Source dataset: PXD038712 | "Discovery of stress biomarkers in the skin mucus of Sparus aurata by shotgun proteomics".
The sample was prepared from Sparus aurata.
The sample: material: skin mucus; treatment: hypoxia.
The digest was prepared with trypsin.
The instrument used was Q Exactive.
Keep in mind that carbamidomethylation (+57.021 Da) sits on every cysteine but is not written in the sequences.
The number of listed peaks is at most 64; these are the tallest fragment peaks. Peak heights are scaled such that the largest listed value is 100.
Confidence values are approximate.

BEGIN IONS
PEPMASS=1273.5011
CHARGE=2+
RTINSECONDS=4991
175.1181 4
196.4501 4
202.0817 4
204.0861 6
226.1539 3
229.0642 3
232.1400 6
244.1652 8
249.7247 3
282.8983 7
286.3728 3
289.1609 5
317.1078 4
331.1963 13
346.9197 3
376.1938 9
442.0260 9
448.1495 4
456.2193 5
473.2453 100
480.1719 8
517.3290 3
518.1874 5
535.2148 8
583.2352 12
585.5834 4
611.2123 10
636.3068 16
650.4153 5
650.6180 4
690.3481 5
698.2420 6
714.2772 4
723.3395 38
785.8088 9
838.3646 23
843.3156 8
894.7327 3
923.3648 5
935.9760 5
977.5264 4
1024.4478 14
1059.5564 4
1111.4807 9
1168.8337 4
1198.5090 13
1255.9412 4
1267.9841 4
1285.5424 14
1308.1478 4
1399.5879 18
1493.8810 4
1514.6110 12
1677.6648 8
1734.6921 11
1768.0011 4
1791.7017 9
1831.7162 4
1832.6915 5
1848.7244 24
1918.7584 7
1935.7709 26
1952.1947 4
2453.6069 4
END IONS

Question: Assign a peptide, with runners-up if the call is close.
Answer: YSDNMSGGGYDNSSSWDSYPSGGR [highly likely]

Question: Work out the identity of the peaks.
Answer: 175.1181 = y1; 232.1400 = y2; 289.1609 = y3; 376.1938 = y4; 473.2453 = y5; 636.3068 = y6; 723.3395 = y7; 838.3646 = y8; 1024.4478 = y9; 1111.4807 = y10; 1198.5090 = y11; 1285.5424 = y12; 1399.5879 = y13; 1514.6110 = y14; 1677.6648 = y15; 1734.6921 = y16; 1791.7017 = y17; 1848.7244 = y18; 1935.7709 = y19; 480.1719 = b4; 611.2123 = b5; 698.2420 = b6; 456.2193 = y5-NH3; 1831.7162 = y18-NH3; 1918.7584 = y19-NH3; 202.0817 = internal NS; 317.1078 = internal SDN; 448.1495 = internal SDNM